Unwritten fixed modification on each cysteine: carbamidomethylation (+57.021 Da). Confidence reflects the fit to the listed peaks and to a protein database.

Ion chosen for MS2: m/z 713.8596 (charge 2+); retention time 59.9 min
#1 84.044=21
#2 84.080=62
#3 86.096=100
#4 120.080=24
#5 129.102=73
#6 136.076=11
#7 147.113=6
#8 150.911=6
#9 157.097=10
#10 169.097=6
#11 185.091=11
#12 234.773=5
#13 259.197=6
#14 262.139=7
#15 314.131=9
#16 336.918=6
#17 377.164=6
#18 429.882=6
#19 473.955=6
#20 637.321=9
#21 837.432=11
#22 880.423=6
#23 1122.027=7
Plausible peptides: {"SPEYLSLFIDDK": 0.99}
Chemical formula: C66H99N13O22
Theoretical neutral mass: 1425.7028 Da
Share of listed intensity explained: 87%
Backbone bonds with an ion: 7 of 11
Peak annotations: 84.044 (E-18 immonium), 84.080 (K-17 immonium), 86.096 (L/I immonium), 120.080 (F immonium), 129.102 (y1-18), 136.076 (Y immonium), 147.113 (y1), 157.097 (a2), 185.091 (b2), 262.139 (y2), 314.131 (b3), 377.164 (y3), 637.321 (y5), 837.432 (y7)

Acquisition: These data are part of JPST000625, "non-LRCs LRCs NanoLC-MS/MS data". The sample material stems from Mus musculus. FACS-sorted CD133+CD24– neural progenitor cells by H2B-GFP intensity; proteins digested and analysed by nanoLC-MS/MS on a Q Exactive, two injections per sample. Sample conditions: material: neural progenitor cells (CD133+CD24–), lateral ganglionic eminence; genotype: Tet-on H2B-GFP transgenic; treatment: doxycycline pulse at E9.5; time: embryonic day 17.5. Enzyme: trypsin. Analysis was carried out on Q Exactive.